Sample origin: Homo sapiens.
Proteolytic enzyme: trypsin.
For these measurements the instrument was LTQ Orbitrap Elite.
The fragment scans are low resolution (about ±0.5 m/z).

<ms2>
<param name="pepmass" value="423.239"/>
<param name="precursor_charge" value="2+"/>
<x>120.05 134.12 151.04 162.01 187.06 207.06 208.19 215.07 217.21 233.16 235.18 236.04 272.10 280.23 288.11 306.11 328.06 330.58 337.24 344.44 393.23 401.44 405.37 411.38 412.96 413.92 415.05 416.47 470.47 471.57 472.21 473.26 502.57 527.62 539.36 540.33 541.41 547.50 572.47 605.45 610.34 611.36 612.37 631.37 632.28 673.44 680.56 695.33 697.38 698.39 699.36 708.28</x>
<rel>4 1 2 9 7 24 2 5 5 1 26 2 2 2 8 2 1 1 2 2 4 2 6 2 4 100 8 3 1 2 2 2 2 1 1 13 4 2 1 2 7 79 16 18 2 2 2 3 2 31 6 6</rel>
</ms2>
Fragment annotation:
- 280.23: y2 +EK[+4.0251]
- 393.23: y3 +L
- 540.33: y4 +F
- 611.36: y5 +A
- 698.39: y6 +S
- 235.18: b2 +FS
- 306.11: b3 +A
- 695.33: b6 +FLE
- 217.21: b2-18
- 288.11: b3-18
- 207.06: a2
- 413.92: precursor-18^2
- 541.41: y4 isotope
- 612.37: y5 isotope
- 699.36: y6 isotope
Plausible peptides:
1. FSAFLEK[+4.0251] | near certain, 99%
Modifications: a SILAC label on K7
Formula: C41H56[2H]4N8O11
Calculated monoisotopic mass: 844.4633 Da
Share of listed intensity explained: 73%
Cleavages seen: 6 of 6
Protein's organism: Homo sapiens
Residues whose order the peaks leave open: none